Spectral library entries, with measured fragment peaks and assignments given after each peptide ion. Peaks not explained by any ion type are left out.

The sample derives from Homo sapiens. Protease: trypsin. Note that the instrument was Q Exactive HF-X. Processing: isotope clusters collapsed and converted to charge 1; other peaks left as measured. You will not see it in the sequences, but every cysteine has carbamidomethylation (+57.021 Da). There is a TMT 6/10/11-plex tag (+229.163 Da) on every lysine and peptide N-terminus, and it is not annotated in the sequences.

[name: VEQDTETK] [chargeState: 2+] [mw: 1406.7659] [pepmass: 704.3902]
n,mass,Height,ion
1,101.071,5,immonium Q
2,230.171,68,cleaved tag
3,301.244,16,a1
4,329.239,17,b1
5,376.277,15,y1
6,430.287,4,a2
7,458.282,12,b2
8,477.324,15,y2
9,586.341,4,b3
10,606.368,4,y3
11,701.369,19,b4
12,707.415,15,y4
13,802.419,3,b5
14,822.442,5,y5
15,931.460,7,b6
16,950.500,4,y6
17,1032.504,3,b7
18,1079.545,12,y7
19,1407.774,100,precursor
//
Match confidence: high

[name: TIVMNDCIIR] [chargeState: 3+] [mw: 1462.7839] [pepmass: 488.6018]
n,mass,Height,ion
1,104.053,32,immonium M
2,112.087,2,immonium R-17
3,133.043,6,immonium C(cam)
4,158.093,6,y1-17
5,175.119,38,y1
6,230.078,5,internal ND
7,230.171,39,cleaved tag
8,246.091,2,internal MN
9,246.128,8,internal CI-28
10,271.177,10,y2-17
11,274.123,4,internal CI
12,276.066,5,internal DC
13,288.204,28,y2
14,303.224,9,a1
15,331.219,54,b1
16,361.118,6,internal MND
17,390.109,7,internal NDC
18,401.288,16,y3
19,416.308,21,a2
20,426.292,8,b2-18
21,444.303,100,b2
22,515.377,11,a3
23,543.372,65,b3
24,544.292,3,y4-17
25,561.319,26,y4
26,674.413,10,b4
27,676.347,12,y5
28,773.363,9,y6-17
29,790.391,17,y6
30,904.405,6,y7-17
31,921.430,4,y7
//
Match confidence: high